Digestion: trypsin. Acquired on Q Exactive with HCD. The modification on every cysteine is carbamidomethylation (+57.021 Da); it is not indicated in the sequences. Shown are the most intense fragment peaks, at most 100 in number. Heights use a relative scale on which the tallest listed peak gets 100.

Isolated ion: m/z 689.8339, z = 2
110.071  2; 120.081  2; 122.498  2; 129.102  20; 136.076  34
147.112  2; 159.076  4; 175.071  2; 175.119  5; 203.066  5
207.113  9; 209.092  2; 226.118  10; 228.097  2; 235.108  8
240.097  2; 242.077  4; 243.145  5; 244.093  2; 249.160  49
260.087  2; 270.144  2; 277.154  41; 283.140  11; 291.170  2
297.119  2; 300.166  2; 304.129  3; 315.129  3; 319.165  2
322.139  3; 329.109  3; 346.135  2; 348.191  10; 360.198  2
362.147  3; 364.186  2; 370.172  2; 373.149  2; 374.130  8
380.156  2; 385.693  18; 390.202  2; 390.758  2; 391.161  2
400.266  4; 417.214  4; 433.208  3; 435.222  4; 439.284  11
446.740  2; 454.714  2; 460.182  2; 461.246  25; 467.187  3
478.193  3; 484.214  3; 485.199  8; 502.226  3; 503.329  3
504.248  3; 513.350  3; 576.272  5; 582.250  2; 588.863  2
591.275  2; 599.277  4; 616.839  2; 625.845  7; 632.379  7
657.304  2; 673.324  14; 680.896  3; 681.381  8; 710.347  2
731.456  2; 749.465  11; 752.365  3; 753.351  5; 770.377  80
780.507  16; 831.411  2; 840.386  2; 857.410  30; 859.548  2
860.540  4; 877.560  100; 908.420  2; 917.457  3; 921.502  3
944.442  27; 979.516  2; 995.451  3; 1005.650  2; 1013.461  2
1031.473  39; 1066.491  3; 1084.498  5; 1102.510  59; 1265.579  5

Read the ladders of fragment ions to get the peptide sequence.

The precursor m/z of 689.8339 at charge 2+ translates to a neutral mass of 1377.653 Da.

The y-ion series, read from the C-terminus, with a start of 19.018 (water plus a proton):
y1 175.119: +156.101 = R
y3 360.198: +185.079 = possibly A + N, or G + Q
y4 461.246: +101.048 = T
y5 576.272: +115.026 = D
y6 673.324: +97.052 = P
y7 770.377: +97.053 = P
y8 857.410: +87.033 = S
y9 944.442: +87.032 = S
y10 1031.473: +87.031 = S
y11 1102.510: +71.037 = A
y12 1265.579: +163.069 = Y
Remainder from the last y ion to MH+: 113.08 = L/I

Reading from the N-terminal end, the b series starts at a proton (1.007):
b2 277.154: +276.147 = possibly L/I + Y
b3 348.191: +71.037 = A
b4 435.222: +87.031 = S

Partial sequence: LYASSSPPDT{185.079}R. Each L may be isoleucine.

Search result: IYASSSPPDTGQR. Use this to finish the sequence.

The gap of 185.079 is GQ, calculated 185.080.
Calculated mass 1377.652 Da; observed 1377.653 Da.

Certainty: high, 99%
Annotation:
| m/z | ion |
|---|---|
| 175.119 | y1 |
| 360.198 | y3 |
| 461.246 | y4 |
| 576.272 | y5 |
| 673.324 | y6 |
| 770.377 | y7 |
| 385.693 | y7^2 |
| 857.410 | y8 |
| 944.442 | y9 |
| 1031.473 | y10 |
| 1102.510 | y11 |
| 1265.579 | y12 |
| 277.154 | b2 |
| 348.191 | b3 |
| 435.222 | b4 |
| 752.365 | y7-H2O |
| 753.351 | y7-NH3 |
| 840.386 | y8-NH3 |
| 1013.461 | y10-H2O |
| 1084.498 | y11-H2O |
| 417.214 | b4-H2O |
| 504.248 | b5-H2O |
| 591.275 | b6-H2O |
| 249.160 | a2 |
| 159.076 | int(AS) |
| 175.071 | int(SS) |
| 207.113 | int(YA-CO) |
| 235.108 | int(YA) |
| 304.129 | int(YAS-H2O) |
| 322.139 | int(YAS) |
| 136.076 | Y immonium |
Apparently also in the isolation window: DSGNKPPGLLPRK, 2+, precursor 689.89. Ions: y1 147.112, b2 203.066, b3 260.087, b4 374.130, y3 400.266, b5 502.226, y4 513.350, b6 599.277, y7 780.507, y8 877.560, b10 979.516, y9 1005.650